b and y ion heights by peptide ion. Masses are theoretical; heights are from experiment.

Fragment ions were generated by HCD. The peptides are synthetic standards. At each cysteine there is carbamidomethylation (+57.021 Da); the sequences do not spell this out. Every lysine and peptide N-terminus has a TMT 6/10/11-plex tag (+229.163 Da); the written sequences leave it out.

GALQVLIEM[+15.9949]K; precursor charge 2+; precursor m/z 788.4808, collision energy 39
(287.19, 1700) (b(1))
(358.23, 5698) (b(2))
(376.28, 4699) (y(1))
(471.31, 5000) (b(3))
(523.31, 800) (y(2))
(599.37, 9999) (b(4))
(652.35, 1000) (y(3))
(698.44, 7099) (b(5))
(765.44, 800) (y(4))
(811.52, 7299) (b(6))
(878.52, 1000) (y(5))
(924.61, 3300) (b(7))
(977.59, 400) (y(6))
(1053.65, 2400) (b(8))

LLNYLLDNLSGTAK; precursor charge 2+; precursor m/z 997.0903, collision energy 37
(343.25, 9999) (b(1))
(376.28, 6264) (y(1))
(447.31, 3735) (y(2))
(456.34, 6142) (b(2))
(548.36, 1806) (y(3))
(570.38, 9037) (b(3))
(605.38, 4577) (y(4))
(692.41, 6142) (y(5))
(733.44, 8432) (b(4))
(805.50, 2409) (y(6))
(846.53, 6865) (b(5))
(919.54, 6264) (y(7))
(959.61, 2771) (b(6))
(1034.57, 4096) (y(8))
(1074.64, 5180) (b(7))
(1147.65, 3613) (y(9))
(1188.68, 2409) (b(8))
(1260.74, 2048) (y(10))
(1301.77, 1326) (b(9))
(1388.80, 602) (b(10))
(1423.80, 1084) (y(11))
(1445.82, 241) (b(11))
(1537.84, 1326) (y(12))
(1546.87, 361) (b(12))
(1617.90, 241) (b(13))
(1650.93, 843) (y(13))

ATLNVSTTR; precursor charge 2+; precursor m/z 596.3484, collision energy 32
(175.12, 6899) (y(1))
(276.17, 1600) (y(2))
(301.21, 4299) (b(1))
(377.21, 700) (y(3))
(402.26, 2900) (b(2))
(464.25, 1200) (y(4))
(515.34, 2900) (b(3))
(563.31, 1300) (y(5))
(629.38, 9999) (b(4))
(677.36, 2199) (y(6))
(728.45, 6098) (b(5))
(790.44, 2099) (y(7))
(815.48, 4399) (b(6))
(891.49, 6098) (y(8))
(916.53, 2800) (b(7))
(1017.58, 2500) (b(8))

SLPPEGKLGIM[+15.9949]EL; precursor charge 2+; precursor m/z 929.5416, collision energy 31
(317.20, 3601) (b(1))
(430.29, 9999) (b(2))
(527.34, 400) (b(3))
(584.36, 900) (b(7)++)
(640.90, 1800) (b(8)++)
(669.41, 1600) (b(9)++)
(714.90, 3401) (y(11)++)
(725.96, 3000) (b(10)++)
(753.43, 1000) (b(5))
(799.47, 1100) (b(11)++)
(863.99, 2300) (b(12)++)
(1105.65, 1000) (y(8))
(1331.74, 700) (y(10))
(1428.80, 3200) (y(11))

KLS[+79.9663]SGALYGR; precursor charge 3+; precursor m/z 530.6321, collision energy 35
(175.12, 9999) (y(1))
(232.14, 1200) (y(2))
(294.22, 7597) (b(1)++)
(350.76, 4699) (b(2)++)
(395.20, 1600) (y(3))
(506.29, 1700) (b(5)++)
(508.29, 1899) (y(4))
(541.80, 3401) (b(6)++)
(579.32, 1600) (y(5))
(598.35, 2500) (b(7)++)
(636.35, 2600) (y(6))
(708.39, 1000) (b(9)++)
(723.38, 5200) (y(7))

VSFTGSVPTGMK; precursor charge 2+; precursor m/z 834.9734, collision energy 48
(329.24, 9999) (b(1))
(376.28, 4899) (y(1))
(416.27, 8100) (b(2))
(507.32, 1200) (y(2))
(563.34, 2500) (b(3))
(564.34, 2900) (y(3))
(664.39, 1600) (b(4))
(665.39, 1600) (y(4))
(721.41, 2900) (b(5))
(762.44, 3501) (y(5))
(808.44, 2500) (b(6))
(861.51, 300) (y(6))
(907.51, 300) (b(7))

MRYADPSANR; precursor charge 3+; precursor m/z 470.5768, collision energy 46
(175.12, 6401) (y(1))
(259.16, 4099) (b(2)++)
(272.65, 300) (y(5)++)
(289.16, 600) (y(2))
(340.69, 900) (b(3)++)
(361.21, 2400) (b(1))
(376.21, 800) (b(4)++)
(433.72, 7402) (b(5)++)
(447.23, 3100) (y(4))
(482.25, 400) (b(6)++)
(544.28, 9999) (y(5))
(680.38, 200) (b(3))
(751.41, 300) (b(4))
(866.44, 600) (b(5))

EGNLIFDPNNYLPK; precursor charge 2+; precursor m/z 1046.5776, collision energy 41
(359.21, 1300) (b(1))
(376.28, 1800) (y(1))
(416.23, 700) (b(2))
(473.33, 9999) (y(2))
(530.28, 4499) (b(3))
(586.41, 800) (y(3))
(643.36, 4399) (b(4))
(749.48, 200) (y(4))
(756.45, 2400) (b(5))
(863.52, 100) (y(5))
(903.51, 800) (b(6))
(1018.54, 3000) (b(7))
(1074.61, 400) (y(7))
(1229.64, 100) (b(9))
(1343.68, 100) (b(10))

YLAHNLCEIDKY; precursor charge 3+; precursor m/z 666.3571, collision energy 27
(182.08, 100) (y(1))
(357.71, 2600) (b(4)++)
(393.23, 200) (b(1))
(414.73, 9999) (b(5)++)
(471.27, 5698) (b(6)++)
(506.32, 300) (b(2))
(528.77, 900) (y(6)++)
(539.34, 3100) (y(2))
(551.29, 3501) (b(7)++)
(577.35, 2700) (b(3))
(585.31, 200) (y(7)++)
(615.81, 7299) (b(8)++)
(642.33, 200) (y(8)++)
(654.37, 6899) (y(3))
(672.35, 2800) (b(9)++)
(710.86, 400) (y(9)++)
(714.41, 2500) (b(4))
(729.87, 1999) (b(10)++)
(767.45, 4599) (y(4))
(802.92, 100) (y(11)++)
(828.46, 900) (b(5))
(896.49, 4899) (y(5))
(941.54, 800) (b(6))
(1056.52, 7499) (y(6))
(1169.61, 1999) (y(7))
(1283.65, 700) (y(8))

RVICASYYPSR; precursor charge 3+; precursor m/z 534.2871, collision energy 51
(175.12, 9999) (y(1))
(180.11, 200) (y(3)++)
(193.64, 5400) (b(1)++)
(243.17, 700) (b(2)++)
(262.15, 1400) (y(2))
(299.72, 900) (b(3)++)
(359.20, 5497) (y(3))
(379.73, 2800) (b(4)++)
(386.27, 1800) (b(1))
(415.25, 1400) (b(5)++)
(458.77, 2300) (b(6)++)
(485.34, 800) (b(2))
(522.27, 2400) (y(4))
(540.30, 300) (b(7)++)
(598.42, 1000) (b(3))
(685.33, 1100) (y(5))
(758.45, 500) (b(4))
(772.36, 1200) (y(6))
(829.49, 600) (b(5))
(843.40, 800) (y(7))
(916.52, 1300) (b(6))
(1003.43, 700) (y(8))
(1079.59, 200) (b(7))
(1116.51, 200) (y(9))

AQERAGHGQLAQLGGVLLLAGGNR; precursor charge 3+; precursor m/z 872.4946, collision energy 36
(175.12, 3000) (y(1))
(301.21, 1400) (b(1))
(346.18, 300) (y(3))
(357.71, 500) (b(4)++)
(403.20, 1100) (y(4))
(429.27, 500) (b(2))
(474.24, 1700) (y(5))
(490.27, 1000) (b(7)++)
(518.78, 1300) (b(8)++)
(558.31, 600) (b(3))
(582.81, 5297) (b(9)++)
(587.33, 1999) (y(6))
(639.35, 4699) (b(10)++)
(674.87, 6298) (b(11)++)
(700.41, 1800) (y(7))
(714.41, 600) (b(4))
(738.90, 9999) (b(12)++)
(785.45, 700) (b(5))
(795.44, 3501) (b(13)++)
(813.49, 3200) (y(8))
(818.98, 1400) (y(17)++)
(823.95, 1999) (b(14)++)
(842.47, 600) (b(6))
(852.46, 5000) (b(15)++)
(901.99, 4099) (b(16)++)
(912.56, 700) (y(9))
(951.54, 400) (y(20)++)
(958.54, 3701) (b(17)++)
(969.58, 2300) (y(10))
(979.53, 700) (b(7))
(1015.08, 2099) (b(18)++)
(1026.61, 9701) (y(11))
(1029.59, 1100) (y(21)++)
(1036.55, 600) (b(8))
(1071.62, 1200) (b(19)++)
(1139.69, 5097) (y(12))
(1158.14, 700) (y(23)++)
(1164.61, 800) (b(9))
(1221.18, 1999) (b(23)++)
(1267.75, 2800) (y(13))
(1338.79, 3100) (y(14))
(1348.73, 800) (b(11))
(1451.87, 800) (y(15))
(1589.87, 500) (b(13))

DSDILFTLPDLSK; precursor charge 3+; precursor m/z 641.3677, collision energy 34
(345.20, 300) (b(1))
(376.28, 1700) (y(1))
(394.74, 2600) (y(5)++)
(451.28, 400) (y(6)++)
(463.31, 2800) (y(2))
(547.26, 1500) (b(3))
(576.39, 2500) (y(3))
(660.34, 4399) (b(4))
(691.42, 1500) (y(4))
(773.42, 5600) (b(5))
(788.47, 9999) (y(5))
(901.56, 300) (y(6))
(920.49, 1600) (b(6))
(1002.60, 300) (y(7))
(1021.54, 1300) (b(7))
(1134.62, 400) (b(8))

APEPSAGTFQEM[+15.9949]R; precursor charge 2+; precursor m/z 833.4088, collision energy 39
(175.12, 1400) (y(1))
(301.21, 9999) (b(1))
(322.15, 600) (y(2))
(398.26, 500) (b(2))
(527.30, 3798) (b(3))
(570.26, 300) (y(10)++)
(711.39, 800) (b(5))
(782.42, 700) (b(6))
(839.45, 700) (b(7))
(940.49, 900) (b(8))
(1087.56, 500) (b(9))
(1139.52, 400) (y(10))
(1215.62, 800) (b(10))
(1344.66, 500) (b(11))
(1365.61, 300) (y(12))